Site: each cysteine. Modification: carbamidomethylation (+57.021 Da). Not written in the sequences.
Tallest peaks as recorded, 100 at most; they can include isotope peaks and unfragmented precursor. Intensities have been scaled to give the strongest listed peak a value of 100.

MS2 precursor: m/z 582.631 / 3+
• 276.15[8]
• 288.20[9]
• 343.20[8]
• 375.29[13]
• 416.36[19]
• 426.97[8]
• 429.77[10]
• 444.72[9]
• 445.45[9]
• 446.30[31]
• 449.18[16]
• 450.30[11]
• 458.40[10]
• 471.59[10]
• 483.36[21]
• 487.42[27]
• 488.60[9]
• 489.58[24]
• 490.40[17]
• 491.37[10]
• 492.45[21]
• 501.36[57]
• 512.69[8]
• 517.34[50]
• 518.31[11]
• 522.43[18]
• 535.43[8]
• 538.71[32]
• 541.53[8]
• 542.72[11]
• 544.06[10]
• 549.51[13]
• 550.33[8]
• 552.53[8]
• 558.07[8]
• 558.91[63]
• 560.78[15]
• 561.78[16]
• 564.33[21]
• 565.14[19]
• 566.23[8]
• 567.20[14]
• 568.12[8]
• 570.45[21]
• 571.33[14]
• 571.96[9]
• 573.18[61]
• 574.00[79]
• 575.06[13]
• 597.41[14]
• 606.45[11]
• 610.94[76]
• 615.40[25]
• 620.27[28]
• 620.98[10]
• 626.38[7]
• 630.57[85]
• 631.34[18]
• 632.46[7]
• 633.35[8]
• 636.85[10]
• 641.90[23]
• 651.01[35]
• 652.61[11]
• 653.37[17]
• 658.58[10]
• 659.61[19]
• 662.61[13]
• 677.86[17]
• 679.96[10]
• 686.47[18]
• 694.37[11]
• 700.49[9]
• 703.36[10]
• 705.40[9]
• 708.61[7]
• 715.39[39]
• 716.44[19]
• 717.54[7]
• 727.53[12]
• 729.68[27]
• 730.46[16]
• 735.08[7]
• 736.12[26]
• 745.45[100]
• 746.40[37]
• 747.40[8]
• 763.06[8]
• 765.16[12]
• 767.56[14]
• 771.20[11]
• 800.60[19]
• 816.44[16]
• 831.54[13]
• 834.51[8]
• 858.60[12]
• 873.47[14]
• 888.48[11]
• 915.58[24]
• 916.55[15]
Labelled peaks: 276.15 -> y2, 375.29 -> y3, 446.30 -> y4, 517.34 -> y5, 630.57 -> y6, 745.45 -> y7, 858.60 -> y8, 429.77 -> y8++, 915.58 -> y9, 458.40 -> y9++, 522.43 -> y10++, 703.36 -> b6, 416.36 -> b7++, 888.48 -> b8, 444.72 -> b8++, 501.36 -> b9++, 558.91 -> b10++, 615.40 -> b11++, 651.01 -> b12++, 686.47 -> b13++, 736.12 -> b14++, 800.60 -> b15++ or y15-H2O++, 518.31 -> y5 iso1, 746.40 -> y7 iso1, 916.55 -> y9 iso1
Suggested sequence: KQSTEEQGLDLAAVEK
Match confidence: confident, 99%
PTMs: none | Molecular formula: C73H124N20O29 | Cleavages seen: 9 of 15 | Precursor neutral mass: 1744.871 Da | Stretches of unproven order: K1-E6, E15-K16

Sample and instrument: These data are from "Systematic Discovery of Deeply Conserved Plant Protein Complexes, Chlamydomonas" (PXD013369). Source species: Chlamydomonas reinhardtii. Native lysis (liquid N2 grinding, freeze-thaw, NP40 buffer, sonication) or CelLytic PN nuclear extraction; SEC (BioSep-SEC-s4000) or mixed-bed ion exchange (PolyWAX-PolyWAX-PolyCAT); trypsin digestion (SP3 or in solution); C18 desalting; 75 min topspeed CID LC-MS/MS on Orbitrap Fusion or Fusion Lumos. Recorded for this sample: run type: fraction series; strain: UTEX 2337 (cell wall-less); material: whole cells; extract: nuclear extract (CelLytic PN kit); method: size exclusion fractionation (BioSep-SEC-s4000), Orbitrap Fusion; fraction: 34. Digestion enzyme: trypsin. Fragments were measured at unit resolution, so match them within 0.5 m/z.